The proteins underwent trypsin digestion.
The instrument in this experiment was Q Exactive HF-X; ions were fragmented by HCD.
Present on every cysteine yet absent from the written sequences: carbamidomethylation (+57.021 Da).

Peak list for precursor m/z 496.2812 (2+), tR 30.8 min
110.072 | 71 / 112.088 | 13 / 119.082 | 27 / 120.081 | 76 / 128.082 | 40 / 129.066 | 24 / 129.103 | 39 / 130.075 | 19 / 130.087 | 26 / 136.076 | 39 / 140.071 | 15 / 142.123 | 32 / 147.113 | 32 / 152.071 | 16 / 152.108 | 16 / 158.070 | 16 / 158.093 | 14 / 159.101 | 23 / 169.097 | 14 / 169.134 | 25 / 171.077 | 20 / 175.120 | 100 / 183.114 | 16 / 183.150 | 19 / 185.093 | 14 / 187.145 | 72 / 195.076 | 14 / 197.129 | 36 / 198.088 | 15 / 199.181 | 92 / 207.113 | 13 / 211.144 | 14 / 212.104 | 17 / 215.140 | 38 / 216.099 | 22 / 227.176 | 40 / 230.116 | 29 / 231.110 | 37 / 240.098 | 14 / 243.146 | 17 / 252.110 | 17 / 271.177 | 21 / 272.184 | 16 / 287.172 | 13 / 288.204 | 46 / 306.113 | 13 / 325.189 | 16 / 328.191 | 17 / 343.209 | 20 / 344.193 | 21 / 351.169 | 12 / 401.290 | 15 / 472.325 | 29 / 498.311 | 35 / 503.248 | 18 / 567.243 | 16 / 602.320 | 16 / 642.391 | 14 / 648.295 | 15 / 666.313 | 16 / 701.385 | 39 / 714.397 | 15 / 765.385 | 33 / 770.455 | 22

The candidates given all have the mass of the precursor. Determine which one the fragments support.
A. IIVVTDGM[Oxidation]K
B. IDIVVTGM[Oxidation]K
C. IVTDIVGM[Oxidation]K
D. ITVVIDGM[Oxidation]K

A fits best. Matched b and y ion counts: 6 for A, 2 for B, 2 for C and 3 for D.

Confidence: 99%
Fragment ions:
  129.103 y1-H2O
  130.087 y1-NH3
  147.113 y1
  199.181 a2
  227.176 b2
  287.172 y3-CH4SO
  351.169 y3
  503.248 y5-CH4SO
  567.243 y5
  602.320 y6-CH4SO
  648.295 y6-H2O
  666.313 y6
  701.385 y7-CH4SO
  765.385 y7